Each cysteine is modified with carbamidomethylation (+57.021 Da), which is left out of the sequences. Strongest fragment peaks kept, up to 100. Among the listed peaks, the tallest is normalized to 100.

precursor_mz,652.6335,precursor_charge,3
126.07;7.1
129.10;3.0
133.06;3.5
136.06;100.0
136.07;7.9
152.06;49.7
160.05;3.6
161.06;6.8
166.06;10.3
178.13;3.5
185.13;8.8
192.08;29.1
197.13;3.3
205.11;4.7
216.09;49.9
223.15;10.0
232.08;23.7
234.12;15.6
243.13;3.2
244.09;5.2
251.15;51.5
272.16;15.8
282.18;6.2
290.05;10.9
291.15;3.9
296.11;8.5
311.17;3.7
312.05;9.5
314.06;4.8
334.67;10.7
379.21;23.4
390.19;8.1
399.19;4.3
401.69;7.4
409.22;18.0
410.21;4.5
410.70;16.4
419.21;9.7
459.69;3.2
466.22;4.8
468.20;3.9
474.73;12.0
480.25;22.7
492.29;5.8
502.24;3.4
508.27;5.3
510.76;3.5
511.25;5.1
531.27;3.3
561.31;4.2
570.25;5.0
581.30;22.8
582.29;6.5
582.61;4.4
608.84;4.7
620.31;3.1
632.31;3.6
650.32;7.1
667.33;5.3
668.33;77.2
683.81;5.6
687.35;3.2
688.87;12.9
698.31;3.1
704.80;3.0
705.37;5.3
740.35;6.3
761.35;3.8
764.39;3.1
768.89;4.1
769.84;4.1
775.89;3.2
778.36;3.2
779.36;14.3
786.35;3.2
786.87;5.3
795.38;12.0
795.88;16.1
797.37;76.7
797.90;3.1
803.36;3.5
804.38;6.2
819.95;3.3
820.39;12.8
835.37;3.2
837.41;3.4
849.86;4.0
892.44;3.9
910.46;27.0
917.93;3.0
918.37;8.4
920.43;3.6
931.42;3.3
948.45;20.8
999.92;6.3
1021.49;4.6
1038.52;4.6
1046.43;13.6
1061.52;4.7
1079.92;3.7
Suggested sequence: LHQLS[+79.9663]GSDQLESTAHSR[+10.0083]
Probability: 0.75
Runners-up: LHQLSGS[+79.9663]DQLESTAHSR[+10.0083] 0.20
Protein: C-Jun-amino-terminal kinase-interacting protein 4 (SPAG9, O60271)
Protein's organism: Homo sapiens
Observed mass: 1954.879 Da
Identified fragments, taking the likeliest candidate: y1 = 185.13, y3^2 = 205.11, a2 = 223.15, LE internal = 243.13, DQ internal = 244.09, b2 = 251.15, y2 = 272.16, y5^2 = 291.15, y6^2 = 334.67, b3 = 379.21, y7-H2O^2 = 390.19, y7^2 = 399.19, y3 = 409.22, b8-H3PO4^2 = 410.70, b8^2 = 459.69, b9-H3PO4^2 = 474.73, y4 = 480.25, b4 = 492.29, y9-H2O^2 = 510.76, y9-NH3^2 = 511.25, b10-H3PO4^2 = 531.27, b5-H3PO4 = 561.31, y5 = 581.30, y6-H2O = 650.32, y6 = 668.33, y13-H3PO4^2 = 683.81, b7-H3PO4 = 705.37, y14-H3PO4^2 = 740.35, y7-H2O = 779.36, y7 = 797.37, y15-H3PO4^2 = 804.38, b8-H3PO4 = 820.39, y8-H2O = 892.44, y8 = 910.46, b8 = 918.37, b9-H3PO4 = 948.45, y9-NH3 = 1021.49, y9 = 1038.52, b9 = 1046.43

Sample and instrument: The specimen is from Homo sapiens. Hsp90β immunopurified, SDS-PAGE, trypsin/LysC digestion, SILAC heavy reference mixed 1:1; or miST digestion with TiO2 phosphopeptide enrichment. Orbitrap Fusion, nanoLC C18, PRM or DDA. Analysis was carried out on Orbitrap Fusion.